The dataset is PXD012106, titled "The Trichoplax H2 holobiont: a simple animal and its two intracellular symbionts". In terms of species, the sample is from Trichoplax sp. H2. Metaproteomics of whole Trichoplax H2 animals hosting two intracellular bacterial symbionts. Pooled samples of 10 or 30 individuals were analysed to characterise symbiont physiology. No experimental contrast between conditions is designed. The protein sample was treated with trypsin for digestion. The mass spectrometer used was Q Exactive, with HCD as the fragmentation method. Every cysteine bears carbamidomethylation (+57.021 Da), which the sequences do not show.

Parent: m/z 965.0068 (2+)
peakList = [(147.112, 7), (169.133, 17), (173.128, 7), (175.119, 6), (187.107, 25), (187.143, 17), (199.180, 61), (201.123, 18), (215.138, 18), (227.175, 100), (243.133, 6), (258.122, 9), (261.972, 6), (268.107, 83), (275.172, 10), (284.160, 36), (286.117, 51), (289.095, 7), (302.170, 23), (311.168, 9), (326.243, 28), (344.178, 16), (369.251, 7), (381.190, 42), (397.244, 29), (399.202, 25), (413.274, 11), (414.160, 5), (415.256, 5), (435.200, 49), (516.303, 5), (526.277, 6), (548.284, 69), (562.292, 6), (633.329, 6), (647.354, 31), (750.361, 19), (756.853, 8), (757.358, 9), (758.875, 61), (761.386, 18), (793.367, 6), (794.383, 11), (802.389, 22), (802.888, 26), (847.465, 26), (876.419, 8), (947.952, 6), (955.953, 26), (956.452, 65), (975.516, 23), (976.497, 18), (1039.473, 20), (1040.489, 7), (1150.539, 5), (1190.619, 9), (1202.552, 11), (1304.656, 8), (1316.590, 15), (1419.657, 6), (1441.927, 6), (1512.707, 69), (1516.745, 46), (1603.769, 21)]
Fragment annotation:
147.11 y1
275.17 y2
435.20 y3
548.28 y4
647.35 y5
847.47 y7
975.52 y8
1190.62 y10
1304.66 y11
1516.75 y13
758.88 y13++
1603.77 y14
802.39 y14++
227.18 b2
326.24 b3
413.27 b4
750.36 y13-NH3++
199.18 a2
173.13 int. SL-CO
187.11 int. VS
201.12 int. SL
284.16 int. VSP
289.10 int. CQ
397.24 int. LVSP
414.16 int. SPDN
802.89 y14++ isotope
Peptide candidates:
- LLVSPDNSQQSLVLCQK [very strong]
PTMs: only the fixed ones
Formula: C82H141N23O28S
Precursor error: -2.4 ppm
Intensity explained: 53%
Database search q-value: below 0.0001
Precursor neutral mass: 1927.999 Da
Residues whose order the peaks leave open: P5-D6, S8-Q9, S11-L12